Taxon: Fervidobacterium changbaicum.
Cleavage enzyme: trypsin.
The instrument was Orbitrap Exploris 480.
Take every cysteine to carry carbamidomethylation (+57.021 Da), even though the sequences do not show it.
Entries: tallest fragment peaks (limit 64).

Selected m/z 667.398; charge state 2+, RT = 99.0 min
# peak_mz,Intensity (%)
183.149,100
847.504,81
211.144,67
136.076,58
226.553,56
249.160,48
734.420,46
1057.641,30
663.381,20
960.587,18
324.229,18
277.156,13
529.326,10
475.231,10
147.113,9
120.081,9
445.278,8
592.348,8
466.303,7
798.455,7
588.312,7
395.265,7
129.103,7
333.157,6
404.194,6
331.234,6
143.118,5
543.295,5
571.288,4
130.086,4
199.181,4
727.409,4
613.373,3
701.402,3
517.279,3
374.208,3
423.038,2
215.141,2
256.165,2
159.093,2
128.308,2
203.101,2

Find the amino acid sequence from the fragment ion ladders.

The precursor is at m/z 667.398, its charge is 2+, and its neutral mass is 1332.781 Da.

Reading from the C-terminal end, the y series starts at water plus a proton (19.018):
y1 147.113: +128.095 = K
y3 331.234: +184.121 = possibly A + L/I
y4 445.278: +114.044 = N
y5 592.348: +147.070 = F
y6 663.381: +71.033 = A
y7 734.420: +71.039 = A
y8 847.504: +113.084 = L/I
y9 960.587: +113.083 = L/I
y10 1057.641: +97.054 = P
Step from the last y ion to MH+: 276.15 = possibly L/I + Y

Here is the b series, read from the N-terminus and starting from a proton (1.007):
b2 277.156: +276.149 = possibly L/I + Y
b3 374.208: +97.052 = P

From these steps alone: <276.149>PLLAAFN<184.121>K. L = Leu or Ile.

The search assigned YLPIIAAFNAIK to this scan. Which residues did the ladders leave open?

Gap 276.149 -> YL (276.147)
Gap 184.121 -> AI (184.121)
The peptide's calculated mass is 1332.781 Da.

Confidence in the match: secure
Ion assignments:
Imm-F	120.081
y1-H2O	129.103
y1-NH3	130.086
Imm-Y	136.076
y1	147.113
internal LP-CO	183.149
internal LP	211.144
a2	249.160
internal IAA	256.165
b2	277.156
internal LPI	324.229
y3	331.234
internal AFN	333.157
b3	374.208
internal PIIA	395.265
internal AAFN	404.194
y4	445.278
internal PIIAA	466.303
y10 2+	529.326
y5	592.348
internal PIIAAF	613.373
y6	663.381
y7	734.420
y8	847.504
y9	960.587
y10	1057.641